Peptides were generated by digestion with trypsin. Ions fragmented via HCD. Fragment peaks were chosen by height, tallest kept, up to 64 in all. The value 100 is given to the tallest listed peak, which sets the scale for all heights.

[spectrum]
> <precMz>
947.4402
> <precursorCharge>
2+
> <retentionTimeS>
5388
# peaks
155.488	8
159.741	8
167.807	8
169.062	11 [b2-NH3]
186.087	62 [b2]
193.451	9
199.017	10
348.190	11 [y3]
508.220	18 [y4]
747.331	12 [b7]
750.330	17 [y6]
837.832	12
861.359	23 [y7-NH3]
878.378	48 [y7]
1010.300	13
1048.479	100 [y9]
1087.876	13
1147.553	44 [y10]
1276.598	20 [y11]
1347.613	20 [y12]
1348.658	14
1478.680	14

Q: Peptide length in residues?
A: It has 17 residues.

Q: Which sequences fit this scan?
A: GQVDFAEVGIQNQC[+57.0215]NSK
Confidence: secure

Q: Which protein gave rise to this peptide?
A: Formimidoylglutamase (hutG, Q6MM35, Bdellovibrio bacteriovorus), residues 183 to 199.

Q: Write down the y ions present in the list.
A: y3, y4, y6, y7, y9, y10, y11 and y12.